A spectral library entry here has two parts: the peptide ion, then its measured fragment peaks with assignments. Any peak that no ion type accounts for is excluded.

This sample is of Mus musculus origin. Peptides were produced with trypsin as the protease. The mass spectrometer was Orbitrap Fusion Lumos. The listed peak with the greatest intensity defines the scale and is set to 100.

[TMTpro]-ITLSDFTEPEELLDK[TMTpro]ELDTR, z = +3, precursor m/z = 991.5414
120.081:38 = Imm-F
175.119:13 = y1+
227.103:8 = EP internal
276.167:100 = y2+
305.214:16 = tag ion
356.143:10 = EPE internal
390.305:16 = a1+
418.300:31 = b1+
519.349:24 = b2+
614.427:6 = b3-H2O+
632.432:17 = b3+
633.320:6 = y5+
719.460:9 = b4+
834.490:33 = b5+
881.482:9 = y12++
881.987:13 = y12++ iso1
1065.621:9 = y6+
1211.645:12 = b8+
Probability correct: 99%

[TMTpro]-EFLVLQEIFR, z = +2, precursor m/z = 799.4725
120.081:29 = Imm-F
158.093:13 = y1-NH3+
175.120:71 = y1+
242.151:19 = LQ internal
258.110:18 = QE internal
261.162:15 = FL internal
305.162:23 = y2-NH3+
305.215:14 = tag ion
322.189:17 = y2+
360.231:12 = FLV internal
371.195:25 = LQE internal
406.265:14 = a1+
434.258:41 = b1+
435.275:39 = y3+
564.320:12 = y4+
581.328:46 = b2+
666.417:11 = a3+
692.376:16 = y5+
694.413:84 = b3+
793.482:100 = b4+
805.460:27 = y6+
904.527:23 = y7+
906.567:32 = b5+
1017.609:20 = y8+
1034.623:12 = b6+
1163.663:13 = b7+
1164.683:67 = y9+
Probability correct: 99%